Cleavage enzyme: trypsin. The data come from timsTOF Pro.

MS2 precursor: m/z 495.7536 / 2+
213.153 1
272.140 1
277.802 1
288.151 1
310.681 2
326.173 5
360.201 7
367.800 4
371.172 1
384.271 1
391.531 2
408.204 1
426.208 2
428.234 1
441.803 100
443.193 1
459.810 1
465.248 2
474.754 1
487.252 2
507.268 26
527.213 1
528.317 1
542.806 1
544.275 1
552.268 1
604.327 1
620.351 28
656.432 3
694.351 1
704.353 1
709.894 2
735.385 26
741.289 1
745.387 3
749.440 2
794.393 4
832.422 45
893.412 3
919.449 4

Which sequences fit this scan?
  ASPDIFANR, probability 99%

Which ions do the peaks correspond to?
y2-NH3 = 272.140, y5^2 = 310.681, internal-PDI = 326.173, y3 = 360.201, y7-NH3^2 = 408.204, y4 = 507.268, internal-PDIFA = 544.275, y5 = 620.351, y6 = 735.385, y7 = 832.422, y8 = 919.449

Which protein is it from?
Multifunctional fusion protein (secDF, Q5I6C2), residues 146 to 154; number of other genes with the same peptide: 1.